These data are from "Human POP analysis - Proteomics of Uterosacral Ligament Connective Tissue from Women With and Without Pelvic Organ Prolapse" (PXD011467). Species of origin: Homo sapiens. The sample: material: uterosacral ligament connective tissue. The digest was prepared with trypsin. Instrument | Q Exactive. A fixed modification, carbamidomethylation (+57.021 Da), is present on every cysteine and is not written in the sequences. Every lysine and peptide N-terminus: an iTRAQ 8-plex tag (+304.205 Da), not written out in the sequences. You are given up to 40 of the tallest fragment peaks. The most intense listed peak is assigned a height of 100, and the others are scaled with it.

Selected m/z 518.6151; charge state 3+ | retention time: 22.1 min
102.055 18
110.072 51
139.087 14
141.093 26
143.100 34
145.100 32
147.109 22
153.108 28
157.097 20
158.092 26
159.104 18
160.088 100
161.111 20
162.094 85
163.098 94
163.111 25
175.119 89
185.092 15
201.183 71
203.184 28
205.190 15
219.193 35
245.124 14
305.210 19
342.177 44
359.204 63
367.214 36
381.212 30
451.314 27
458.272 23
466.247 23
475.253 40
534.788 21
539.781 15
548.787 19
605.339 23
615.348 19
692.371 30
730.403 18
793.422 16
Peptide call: RGNETSFVPSR
Reliability: near certain, 99%
Chemical formula: C59[13C]7H108N21[15N]O21
Mass error: -1.9 ppm
Backbone bonds with an ion: 6 of 10
Protein: Myosin-11 (MYH11, P35749)
Location: 1930-1940
Organism: Homo sapiens
Measured neutral mass: 1552.823 Da
Order taken from the database: R1-E4, P9-S10
Assignments: [(175.119, "y1"), (359.204, "y3"), (458.272, "y4"), (605.339, "y5"), (692.371, "y6"), (793.422, "y7"), (381.212, "b4^2"), (475.253, "b6^2"), (548.787, "b7^2"), (158.092, "y1-NH3"), (245.124, "y2-NH3"), (342.177, "y3-NH3"), (615.348, "b3-NH3"), (466.247, "b6-H2O^2"), (539.781, "b7-H2O^2"), (102.055, "Imm-E"), (305.210, "intact tag")]